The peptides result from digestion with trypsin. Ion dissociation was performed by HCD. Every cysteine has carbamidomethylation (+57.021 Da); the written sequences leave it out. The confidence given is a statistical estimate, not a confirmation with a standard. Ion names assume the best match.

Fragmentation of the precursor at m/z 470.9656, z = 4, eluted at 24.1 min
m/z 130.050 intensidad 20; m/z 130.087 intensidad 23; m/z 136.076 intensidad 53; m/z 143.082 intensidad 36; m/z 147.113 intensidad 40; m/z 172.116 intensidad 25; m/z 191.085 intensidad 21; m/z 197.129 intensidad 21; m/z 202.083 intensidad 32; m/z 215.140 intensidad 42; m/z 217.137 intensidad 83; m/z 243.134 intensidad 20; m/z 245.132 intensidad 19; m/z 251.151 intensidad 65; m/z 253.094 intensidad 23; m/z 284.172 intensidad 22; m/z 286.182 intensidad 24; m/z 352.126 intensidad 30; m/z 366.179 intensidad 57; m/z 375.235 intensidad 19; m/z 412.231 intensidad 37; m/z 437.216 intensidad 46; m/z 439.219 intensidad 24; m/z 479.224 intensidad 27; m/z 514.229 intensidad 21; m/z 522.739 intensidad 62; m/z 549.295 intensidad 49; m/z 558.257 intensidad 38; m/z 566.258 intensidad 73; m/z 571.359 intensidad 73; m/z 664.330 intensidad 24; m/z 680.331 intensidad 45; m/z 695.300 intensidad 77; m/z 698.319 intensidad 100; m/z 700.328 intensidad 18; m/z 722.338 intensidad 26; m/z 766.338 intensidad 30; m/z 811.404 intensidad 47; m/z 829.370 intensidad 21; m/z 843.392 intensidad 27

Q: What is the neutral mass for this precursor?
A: By the relation M = (m/z − 1.00728) × 4, M is 1879.833 Da.

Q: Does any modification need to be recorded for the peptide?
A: No, none.

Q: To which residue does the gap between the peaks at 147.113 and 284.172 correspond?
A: The interval measures 137.059 and matches histidine (H), residue mass 137.059.

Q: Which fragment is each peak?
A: 147.11 (y1), 284.17 (y2), 412.23 (y4), 549.30 (y5), 680.33 (y6), 843.39 (y7), 479.22 (y8++), 522.74 (y9++), 558.26 (y10++), 251.15 (b2), 366.18 (b3), 437.22 (b4), 566.26 (b5), 695.30 (b6), 766.34 (b7), 130.09 (y1-NH3), 514.23 (y9-NH3++), 143.08 (internal-AA), 202.08 (internal-SN), 253.09 (internal-HD), 136.08 (imm. Y)

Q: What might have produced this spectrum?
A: {"LHDAEEAASNYMHGAHK": "99%"}

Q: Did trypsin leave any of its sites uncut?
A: None present.

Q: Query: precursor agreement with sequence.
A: From the calculated m/z, 470.9641, an error of +3.3 ppm follows.

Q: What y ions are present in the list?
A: y1, y2, y4, y5, y6, y7, y8, y9 and y10.